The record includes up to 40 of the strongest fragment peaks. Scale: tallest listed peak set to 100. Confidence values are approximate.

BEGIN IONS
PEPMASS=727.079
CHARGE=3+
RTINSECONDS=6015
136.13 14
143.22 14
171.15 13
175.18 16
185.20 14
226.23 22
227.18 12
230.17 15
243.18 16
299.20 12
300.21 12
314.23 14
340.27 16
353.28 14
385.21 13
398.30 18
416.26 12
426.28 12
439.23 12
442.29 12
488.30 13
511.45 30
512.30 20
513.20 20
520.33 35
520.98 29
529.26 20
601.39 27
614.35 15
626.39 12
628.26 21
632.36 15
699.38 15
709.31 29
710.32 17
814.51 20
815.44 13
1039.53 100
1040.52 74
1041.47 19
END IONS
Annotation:
| m/z | ion |
|---|---|
| 175.18 | y1 +R |
| 488.30 | y4 +SLL |
| 601.39 | y5 +L |
| 814.51 | y7 +NV |
| 1039.53 | y9 +PQ |
| 520.33 | y9++ |
| 230.17 | b3 +AGT |
| 416.26 | b5 +SV |
| 529.26 | b6 +L |
| 299.20 | b4-H2O |
| 815.44 | y7 13C |
| 1040.52 | y9 13C |
Peptide: AGTSVLAQANQVPQNVLSLLR
P(correct): 0.90
Chemical formula: C94H163N29O30
Matched intensity: 43%
Bond coverage: 8 of 20
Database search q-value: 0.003
Order not shown by the fragments: A1-T3, S4-V5, A7-V12, P13-Q14, N15-V16, S18-L20

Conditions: Sample species: Salmonella phage SPN3US. The sample was digested using trypsin. Acquired on Orbitrap Fusion Lumos. Fragments were measured at unit resolution, so match them within 0.5 m/z.